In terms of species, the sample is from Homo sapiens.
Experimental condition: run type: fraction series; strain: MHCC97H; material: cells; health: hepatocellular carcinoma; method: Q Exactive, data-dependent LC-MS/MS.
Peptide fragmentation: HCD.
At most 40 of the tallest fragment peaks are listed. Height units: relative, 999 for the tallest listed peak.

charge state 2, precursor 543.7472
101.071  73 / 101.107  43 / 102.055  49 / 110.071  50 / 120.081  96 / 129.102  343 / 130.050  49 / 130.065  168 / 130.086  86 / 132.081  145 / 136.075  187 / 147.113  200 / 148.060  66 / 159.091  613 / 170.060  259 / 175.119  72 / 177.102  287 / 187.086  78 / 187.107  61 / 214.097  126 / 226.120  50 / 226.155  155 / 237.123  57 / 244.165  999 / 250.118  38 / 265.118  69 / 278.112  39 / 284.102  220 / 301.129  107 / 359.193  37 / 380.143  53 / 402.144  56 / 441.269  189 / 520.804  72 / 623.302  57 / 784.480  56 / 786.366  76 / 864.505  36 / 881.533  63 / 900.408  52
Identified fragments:
m/z 101.107: imm. K
m/z 129.102: y1-H2O
m/z 130.086: y1-NH3
m/z 136.075: imm. Y
m/z 147.113: y1
m/z 159.091: imm. W
m/z 226.155: y2-H2O
m/z 237.123: YT-CO internal
m/z 244.165: y2
m/z 250.118: NY-CO internal
m/z 265.118: YT internal
m/z 278.112: NY internal
m/z 284.102: b2-NH3
m/z 301.129: b2
m/z 359.193: y3
m/z 380.143: TYD internal
m/z 623.302: y5
m/z 786.366: y6
m/z 900.408: y7
Ranked matches:
1. WNYTYDPK | firm
Chemical formula: C52H67N11O15
Theoretical neutral mass: 1085.4818 Da
Error: -1.8 ppm
Intensity explained: 62%
Cleavages seen: 6 of 7
Protein's organism: Homo sapiens
Precursor neutral mass: 1085.480 Da
Order not fixed by the main ion series: T4-Y5